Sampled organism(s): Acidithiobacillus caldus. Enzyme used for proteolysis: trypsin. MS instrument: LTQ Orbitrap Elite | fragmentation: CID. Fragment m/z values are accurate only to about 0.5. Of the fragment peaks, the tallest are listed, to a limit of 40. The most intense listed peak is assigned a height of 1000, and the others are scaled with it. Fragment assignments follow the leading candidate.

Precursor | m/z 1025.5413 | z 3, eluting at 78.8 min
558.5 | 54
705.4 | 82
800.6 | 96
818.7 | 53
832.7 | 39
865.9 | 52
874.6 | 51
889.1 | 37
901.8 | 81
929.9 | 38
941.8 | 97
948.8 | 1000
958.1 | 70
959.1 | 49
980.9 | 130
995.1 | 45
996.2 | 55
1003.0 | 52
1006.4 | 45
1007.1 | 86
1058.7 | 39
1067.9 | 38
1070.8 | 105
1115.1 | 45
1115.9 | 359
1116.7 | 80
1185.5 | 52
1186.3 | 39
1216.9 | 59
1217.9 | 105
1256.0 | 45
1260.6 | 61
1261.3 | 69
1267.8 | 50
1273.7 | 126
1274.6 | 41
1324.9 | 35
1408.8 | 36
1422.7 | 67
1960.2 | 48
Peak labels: y10++ at 558.5 | y6+ at 705.4 | b15++ or y7-H2O+ at 800.6 | y7+ at 818.7 | b17++ at 901.8 | b9+ at 941.8 | b19++ at 980.9 | y20-H2O++ at 1058.7 | y20++ at 1067.9 | b10+ at 1070.8 | y10+ at 1115.9 | y10+ iso1 at 1116.7 | y11+ at 1216.9 | y12-H2O+ at 1256.0 | y12+ at 1273.7 | y12+ iso1 at 1274.6 | b19+ at 1960.2
Peptide candidates:
1) NVPLISGFIEPDVFAMAGTPAEIYNPALK [0.90]
Theoretical neutral mass: 3073.5834 Da
Precursor error: +6.1 ppm
Bonds covered: 7 of 28
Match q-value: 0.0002
From protein: Porin (BAE27_04575, A0A1E7YPG6)
Protein positions: 42-70
Species: Acidithiobacillus caldus